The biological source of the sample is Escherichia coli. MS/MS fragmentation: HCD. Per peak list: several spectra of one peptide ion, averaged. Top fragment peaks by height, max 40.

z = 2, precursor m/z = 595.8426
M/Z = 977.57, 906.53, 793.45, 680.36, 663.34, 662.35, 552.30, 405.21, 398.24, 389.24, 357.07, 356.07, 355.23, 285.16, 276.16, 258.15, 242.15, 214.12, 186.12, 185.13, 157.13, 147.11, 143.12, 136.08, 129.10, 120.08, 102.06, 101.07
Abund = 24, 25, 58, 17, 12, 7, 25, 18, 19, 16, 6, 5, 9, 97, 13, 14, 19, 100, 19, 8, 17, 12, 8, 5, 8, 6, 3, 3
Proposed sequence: (carb)-GIAILQYLEK (confidence 0.99)
Modifications: carbamylation on the N-terminus; Chemical formula: C55H91N13O16; Monoisotopic mass: 1189.6707 Da; Matched intensity: 96%; Backbone bonds with an ion: 8 of 9; Protein match: HTH-type transcriptional repressor AllR (allR, P0ACN4); Residues whose order the peaks leave open: G1-I2
Peak identities:
101.07 imm(Q)
102.06 imm(E)
129.10 y1-H2O
136.08 imm(Y)
147.11 y1
157.13 internal IA-CO
185.13 internal IA
186.12 a2
214.12 b2
242.15 internal LQ
258.15 y2-H2O
276.16 y2
285.16 b3
355.23 internal ILQ
389.24 y3
398.24 b4
405.21 internal LQY
552.30 y4
662.35 y5-H2O
663.34 y5-NH3
680.36 y5
793.45 y6
906.53 y7
977.57 y8